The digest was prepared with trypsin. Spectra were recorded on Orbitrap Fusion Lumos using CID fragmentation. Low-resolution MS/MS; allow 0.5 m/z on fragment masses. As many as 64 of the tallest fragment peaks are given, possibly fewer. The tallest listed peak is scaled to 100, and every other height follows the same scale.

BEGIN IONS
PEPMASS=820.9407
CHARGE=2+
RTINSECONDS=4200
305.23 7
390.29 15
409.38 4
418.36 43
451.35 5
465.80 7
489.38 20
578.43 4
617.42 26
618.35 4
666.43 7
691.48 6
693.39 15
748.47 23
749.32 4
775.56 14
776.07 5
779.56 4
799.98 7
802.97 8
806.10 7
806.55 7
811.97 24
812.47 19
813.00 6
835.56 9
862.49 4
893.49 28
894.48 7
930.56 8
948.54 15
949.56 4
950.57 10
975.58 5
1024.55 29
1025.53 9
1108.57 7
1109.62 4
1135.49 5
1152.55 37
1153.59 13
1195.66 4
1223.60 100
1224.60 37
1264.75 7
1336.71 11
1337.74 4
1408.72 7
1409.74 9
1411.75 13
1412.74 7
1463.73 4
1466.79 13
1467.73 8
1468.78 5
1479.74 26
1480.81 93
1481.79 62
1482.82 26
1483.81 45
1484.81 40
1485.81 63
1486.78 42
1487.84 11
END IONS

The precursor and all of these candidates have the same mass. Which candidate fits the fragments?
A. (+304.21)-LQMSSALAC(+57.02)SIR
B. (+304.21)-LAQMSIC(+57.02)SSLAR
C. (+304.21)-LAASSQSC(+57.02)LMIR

The answer is B.

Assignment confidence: almost certain, 99%
Fragment ions:
a1 390.29
b1 418.36
b2 489.38
b3 617.42
b3 isotope 618.35
y6 693.39
b4 748.47
b4 isotope 749.32
y7 806.55
prec-H2O++ 811.97
b5 835.56
y8 893.49
y8 isotope 894.48
b6-H2O 930.56
b6 948.54
b6 isotope 949.56
y9 1024.55
y9 isotope 1025.53
b7 1108.57
b7 isotope 1109.62
y10-NH3 1135.49
y10 1152.55
y10 isotope 1153.59
b8 1195.66
y11 1223.60
y11 isotope 1224.60
b9-H2O 1264.75
b11 1466.79
b11 isotope 1467.73